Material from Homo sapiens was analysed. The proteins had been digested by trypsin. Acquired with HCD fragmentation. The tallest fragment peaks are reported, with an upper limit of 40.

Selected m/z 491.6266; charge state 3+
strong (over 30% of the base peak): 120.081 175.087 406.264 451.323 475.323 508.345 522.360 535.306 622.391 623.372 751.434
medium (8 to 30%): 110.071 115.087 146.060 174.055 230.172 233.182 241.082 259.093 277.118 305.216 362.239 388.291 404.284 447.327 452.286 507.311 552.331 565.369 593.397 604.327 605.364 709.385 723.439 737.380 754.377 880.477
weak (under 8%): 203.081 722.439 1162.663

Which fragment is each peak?
451.32 is y1, 475.32 is b2, 120.08 is F immonium, 622.39 is b3, 751.43 is b4, 522.36 is y2, 305.22 is intact tag, 593.40 is y3, 362.24 is b1, 880.48 is b5, 447.33 is a2, 723.44 is a4, 259.09 is int. EE, 241.08 is int. EE-H2O, 277.12 is int. FE, 722.44 is y4

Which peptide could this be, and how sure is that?
(+304.21)-GLFEEAAK(+304.21)
Conf.: 99%
Next best: none